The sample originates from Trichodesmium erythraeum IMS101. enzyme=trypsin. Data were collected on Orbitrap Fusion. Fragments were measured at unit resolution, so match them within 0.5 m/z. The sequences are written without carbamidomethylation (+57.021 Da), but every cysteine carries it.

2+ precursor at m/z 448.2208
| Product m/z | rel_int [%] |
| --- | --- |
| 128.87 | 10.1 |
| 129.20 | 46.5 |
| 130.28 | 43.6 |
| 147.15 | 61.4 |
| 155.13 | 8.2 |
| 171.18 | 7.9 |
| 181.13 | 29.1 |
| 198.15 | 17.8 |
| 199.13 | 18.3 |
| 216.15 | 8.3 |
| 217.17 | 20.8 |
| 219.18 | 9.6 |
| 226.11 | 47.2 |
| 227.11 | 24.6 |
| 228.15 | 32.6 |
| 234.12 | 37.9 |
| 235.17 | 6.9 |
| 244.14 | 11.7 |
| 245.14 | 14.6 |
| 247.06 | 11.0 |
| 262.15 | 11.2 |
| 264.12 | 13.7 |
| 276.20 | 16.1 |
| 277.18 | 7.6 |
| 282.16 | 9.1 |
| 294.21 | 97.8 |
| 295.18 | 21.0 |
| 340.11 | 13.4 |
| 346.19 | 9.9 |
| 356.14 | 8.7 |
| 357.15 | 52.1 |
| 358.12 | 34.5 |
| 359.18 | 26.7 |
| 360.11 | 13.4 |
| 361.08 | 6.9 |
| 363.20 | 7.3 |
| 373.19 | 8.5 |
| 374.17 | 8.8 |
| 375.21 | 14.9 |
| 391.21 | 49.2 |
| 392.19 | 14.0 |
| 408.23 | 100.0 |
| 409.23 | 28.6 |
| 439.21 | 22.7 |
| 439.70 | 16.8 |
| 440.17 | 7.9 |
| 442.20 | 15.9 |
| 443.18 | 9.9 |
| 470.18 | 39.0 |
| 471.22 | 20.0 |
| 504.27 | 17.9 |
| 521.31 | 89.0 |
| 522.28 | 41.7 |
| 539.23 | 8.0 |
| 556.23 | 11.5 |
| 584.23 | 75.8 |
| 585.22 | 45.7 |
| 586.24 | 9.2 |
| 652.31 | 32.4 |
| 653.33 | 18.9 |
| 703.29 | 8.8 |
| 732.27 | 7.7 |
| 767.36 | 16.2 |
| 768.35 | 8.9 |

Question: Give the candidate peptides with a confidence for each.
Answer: QDMLNFK (near certain, 99%)

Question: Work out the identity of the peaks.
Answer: 147.15 y1, 294.21 y2, 408.23 y3, 521.31 y4, 652.31 y5, 767.36 y6, 244.14 b2, 375.21 b3, 129.20 y1-H2O, 276.20 y2-H2O, 504.27 y4-NH3, 226.11 b2-H2O, 357.15 b3-H2O, 470.18 b4-H2O, 584.23 b5-H2O, 732.27 b6-NH3, 216.15 a2, 439.21 prec-H2O++, 409.23 y3 isotope, 522.28 y4 isotope, 768.35 y6 isotope

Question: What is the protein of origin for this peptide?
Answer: PfkB (Tery_3284, Q10ZC8), residues 99 to 105.

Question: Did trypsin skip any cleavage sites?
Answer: It has none.

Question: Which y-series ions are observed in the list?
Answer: y1, y2, y3, y4, y5 and y6.